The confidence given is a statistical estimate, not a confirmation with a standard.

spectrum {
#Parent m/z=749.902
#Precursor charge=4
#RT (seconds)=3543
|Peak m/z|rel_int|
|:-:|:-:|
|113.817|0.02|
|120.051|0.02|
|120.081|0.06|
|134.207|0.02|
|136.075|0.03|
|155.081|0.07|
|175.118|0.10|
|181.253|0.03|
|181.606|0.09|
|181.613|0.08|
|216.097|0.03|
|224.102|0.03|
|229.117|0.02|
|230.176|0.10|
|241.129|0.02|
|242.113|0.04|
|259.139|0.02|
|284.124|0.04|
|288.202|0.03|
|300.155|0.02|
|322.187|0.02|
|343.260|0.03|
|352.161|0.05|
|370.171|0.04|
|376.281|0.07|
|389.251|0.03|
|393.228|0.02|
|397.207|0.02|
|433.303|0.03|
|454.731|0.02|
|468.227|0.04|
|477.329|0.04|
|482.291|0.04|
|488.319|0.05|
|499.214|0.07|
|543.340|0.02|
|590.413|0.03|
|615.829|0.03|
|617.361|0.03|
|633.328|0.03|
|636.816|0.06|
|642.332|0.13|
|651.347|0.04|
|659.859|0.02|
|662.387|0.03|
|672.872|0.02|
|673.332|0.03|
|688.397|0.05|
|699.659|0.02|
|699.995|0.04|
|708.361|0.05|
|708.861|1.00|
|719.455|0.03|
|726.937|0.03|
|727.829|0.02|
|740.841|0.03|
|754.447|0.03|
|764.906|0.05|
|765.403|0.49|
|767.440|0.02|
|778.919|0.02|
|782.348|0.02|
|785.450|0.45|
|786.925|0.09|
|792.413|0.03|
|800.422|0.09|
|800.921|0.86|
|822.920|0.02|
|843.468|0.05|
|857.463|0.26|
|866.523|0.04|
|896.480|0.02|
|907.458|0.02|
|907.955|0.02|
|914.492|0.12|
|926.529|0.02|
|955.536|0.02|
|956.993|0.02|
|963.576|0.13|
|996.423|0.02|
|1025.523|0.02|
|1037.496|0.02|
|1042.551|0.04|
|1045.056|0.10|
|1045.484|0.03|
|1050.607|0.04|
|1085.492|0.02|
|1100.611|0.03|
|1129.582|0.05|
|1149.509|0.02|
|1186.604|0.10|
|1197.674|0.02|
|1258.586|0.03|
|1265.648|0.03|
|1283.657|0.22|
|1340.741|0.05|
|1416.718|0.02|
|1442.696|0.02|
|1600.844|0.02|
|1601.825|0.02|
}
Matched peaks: 175.118 = y(1) +R | 288.202 = y(2) +L | 389.251 = y(3) +T | 488.319 = y(4) +V | 617.361 = y(5) +E | 688.397 = y(6) +A | 785.450 = y(7) +P | 393.228 = y(7)^2+ | 914.492 = y(8) +E | 1042.551 = y(9) +Q | 1186.604 = y(11) +GS | 1283.657 = y(12) +P | 642.332 = y(12)^2+ | 1129.582 = b(8) | 615.829 = b(9)^2+ +T | 651.347 = b(10)^2+ +A | 1416.718 = b(11) +D | 708.861 = b(11)^2+ | 765.403 = b(12)^2+ +L | 1600.844 = b(13) +A | 800.921 = b(13)^2+ | 857.463 = b(14)^2+ +L | 767.440 = y(7)-H2O | 896.480 = y(8)-H2O | 1025.523 = y(9)-NH3 | 1265.648 = y(12)-H2O | 633.328 = y(12)-H2O^2+ | 754.447 = b(5)-NH3 | 792.413 = b(13)-NH3^2+ | 155.081 = int. PG | 216.097 = int. NT | 224.102 = int. PGS-H2O | 229.117 = int. DL | 242.113 = int. PGS | 300.155 = int. ADL | 370.171 = int. PGSQ | 397.207 = int. PAEV | 499.214 = int. PGSQE
Peptide: [TMT6plex]-LGNTRPC[Carbamidomethyl]TTADLALPGSQEPAEVTLR (0.99)
Modifications: a TMT 6/10/11-plex tag on the N-terminus and carbamidomethylation on C7
Theoretical neutral mass: 2995.5600 Da
Cleavages seen: 17 of 25
Organism: Escherichia coli
Order taken from the database: L1-T8, G16-S17

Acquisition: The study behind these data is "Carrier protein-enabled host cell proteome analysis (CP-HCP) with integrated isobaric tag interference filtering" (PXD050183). The biological source of the sample is Escherichia coli. The sample: strain: DH5-alpha; material: cell lysate digest; medium: LB broth. Digestion was done with trypsin. The mass spectrometer used was Orbitrap Fusion, with HCD as the fragmentation method.